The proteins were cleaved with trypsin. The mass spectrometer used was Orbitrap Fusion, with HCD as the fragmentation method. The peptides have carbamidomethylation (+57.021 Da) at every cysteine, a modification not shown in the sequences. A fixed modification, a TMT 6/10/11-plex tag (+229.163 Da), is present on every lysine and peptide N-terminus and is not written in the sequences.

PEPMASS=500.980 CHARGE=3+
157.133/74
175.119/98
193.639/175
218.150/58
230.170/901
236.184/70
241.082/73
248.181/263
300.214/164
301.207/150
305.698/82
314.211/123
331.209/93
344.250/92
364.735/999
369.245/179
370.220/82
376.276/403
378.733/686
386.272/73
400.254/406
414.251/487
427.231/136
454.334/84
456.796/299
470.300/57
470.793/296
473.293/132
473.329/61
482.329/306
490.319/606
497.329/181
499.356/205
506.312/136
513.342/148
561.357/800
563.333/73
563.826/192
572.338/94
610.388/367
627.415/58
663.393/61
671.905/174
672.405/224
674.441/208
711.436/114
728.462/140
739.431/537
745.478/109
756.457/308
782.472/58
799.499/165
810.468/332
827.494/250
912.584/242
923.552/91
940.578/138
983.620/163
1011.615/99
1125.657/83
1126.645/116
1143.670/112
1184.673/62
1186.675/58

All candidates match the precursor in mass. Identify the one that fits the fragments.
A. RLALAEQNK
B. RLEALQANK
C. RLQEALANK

Option C. Ion types: b and y; matched: 9 for A, 12 for B and 20 for C.

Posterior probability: 99%
Marked peaks: b1++ (193.639) | whole tag (230.170) | b3-NH3++ (305.698) | b3++ (314.211) | b4-NH3++ (370.220) | y1 (376.276) | b4++ (378.733) | b1 (386.272) | b5++ (414.251) | b6++ (470.793) | y2-NH3 (473.293) | b2-NH3 (482.329) | y2 (490.319) | b2 (499.356) | b7++ (506.312) | y3 (561.357) | b8++ (563.333) | b3-NH3 (610.388) | b3 (627.415) | y4 (674.441) | a4 (728.462) | b4-NH3 (739.431) | y5 (745.478) | b4 (756.457) | a5 (799.499) | b5-NH3 (810.468) | b5 (827.494) | a6 (912.584) | b6-NH3 (923.552) | b6 (940.578) | a7 (983.620) | b7 (1011.615) | b8 (1125.657)